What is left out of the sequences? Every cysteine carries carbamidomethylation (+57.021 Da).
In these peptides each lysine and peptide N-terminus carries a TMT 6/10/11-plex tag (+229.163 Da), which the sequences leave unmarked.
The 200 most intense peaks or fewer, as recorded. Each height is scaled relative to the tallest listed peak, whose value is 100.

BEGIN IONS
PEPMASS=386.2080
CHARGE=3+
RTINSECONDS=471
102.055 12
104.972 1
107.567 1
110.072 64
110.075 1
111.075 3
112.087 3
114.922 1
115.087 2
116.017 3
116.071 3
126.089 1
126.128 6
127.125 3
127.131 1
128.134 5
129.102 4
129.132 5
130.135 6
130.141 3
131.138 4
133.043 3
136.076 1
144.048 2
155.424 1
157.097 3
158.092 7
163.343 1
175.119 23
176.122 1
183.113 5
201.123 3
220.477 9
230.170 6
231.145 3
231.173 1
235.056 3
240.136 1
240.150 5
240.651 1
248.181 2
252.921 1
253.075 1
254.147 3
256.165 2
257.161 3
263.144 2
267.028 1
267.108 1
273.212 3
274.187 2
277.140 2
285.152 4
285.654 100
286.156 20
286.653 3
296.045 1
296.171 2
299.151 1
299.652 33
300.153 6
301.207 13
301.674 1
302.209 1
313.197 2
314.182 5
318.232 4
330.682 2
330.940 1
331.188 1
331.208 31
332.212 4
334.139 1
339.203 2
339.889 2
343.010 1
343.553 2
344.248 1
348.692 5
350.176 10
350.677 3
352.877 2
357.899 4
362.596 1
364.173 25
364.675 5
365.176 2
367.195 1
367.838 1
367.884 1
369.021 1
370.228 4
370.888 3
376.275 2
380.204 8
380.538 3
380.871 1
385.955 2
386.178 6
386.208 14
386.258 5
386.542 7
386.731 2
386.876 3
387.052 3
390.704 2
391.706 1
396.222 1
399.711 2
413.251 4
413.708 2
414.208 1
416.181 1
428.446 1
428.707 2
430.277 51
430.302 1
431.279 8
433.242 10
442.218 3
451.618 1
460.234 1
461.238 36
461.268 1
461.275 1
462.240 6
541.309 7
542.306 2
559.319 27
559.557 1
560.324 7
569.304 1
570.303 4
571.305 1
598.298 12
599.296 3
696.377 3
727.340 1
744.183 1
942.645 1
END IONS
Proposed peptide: ACHEVGVR, probability 99%
Modifications: only the fixed ones; Chemical formula: C45[13C]4H82N15[15N]O14S; Calculated mass: 1155.6022 Da; Error: +0.0 ppm; Intensity explained: 66%; Bonds covered: 7 of 7; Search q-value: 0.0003; Measured neutral mass: 1155.602 Da; Residues whose order the peaks leave open: none
Matched peaks: 102.055 -> imm E, 110.072 -> imm H, 111.075 -> imm H isotope, 112.087 -> imm R-NH3, 126.128 -> reporter, 127.125 -> reporter, 127.131 -> reporter, 128.134 -> reporter, 129.102 -> int(VG-CO), 129.132 -> reporter, 130.135 -> reporter, 130.141 -> reporter, 131.138 -> reporter, 133.043 -> imm C(cam), 157.097 -> int(VG), 158.092 -> y1-NH3, 175.119 -> y1, 176.122 -> y1 isotope, 230.170 -> tag ion, 231.173 -> tag ion isotope, 256.165 -> int(VGV), 257.161 -> y2-NH3, 267.108 -> int(HE), 273.212 -> a1, 274.187 -> y2, 299.652 -> b3²⁺, 300.153 -> b3²⁺ isotope, 301.207 -> b1, 302.209 -> b1 isotope, 313.197 -> y3-H2O, 314.182 -> y3-NH3, 331.208 -> y3, 332.212 -> y3 isotope, 348.692 -> y6²⁺, 364.173 -> b4²⁺, 364.675 -> b4²⁺ isotope, 365.176 -> b4²⁺ 2nd isotope, 380.204 -> parent-H2O³⁺, 380.538 -> parent-H2O³⁺ isotope, 380.871 -> parent-H2O³⁺ 2nd isotope, 386.208 -> parent³⁺, 386.542 -> parent³⁺ isotope, 386.876 -> parent³⁺ 2nd isotope, 413.251 -> y4-NH3, 413.708 -> b5²⁺, 414.208 -> b5²⁺ isotope, 428.707 -> y7²⁺, 430.277 -> y4, 431.279 -> y4 isotope, 433.242 -> a2, 442.218 -> b6²⁺, 461.238 -> b2, 462.240 -> b2 isotope, 541.309 -> y5-H2O, 559.319 -> y5, 560.324 -> y5 isotope, 570.303 -> a3, 571.305 -> a3 isotope, 598.298 -> b3, 599.296 -> b3 isotope, 696.377 -> y6, 727.340 -> b4

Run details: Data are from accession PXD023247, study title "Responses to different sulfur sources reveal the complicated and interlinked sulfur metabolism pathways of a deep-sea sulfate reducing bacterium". organism=Oceanidesulfovibrio marinus. Conditions of this sample: run type: fraction series; strain: CS1; material: cells. Digest: trypsin. Mass spectrometer: Q Exactive Plus. Fragmentation method: HCD.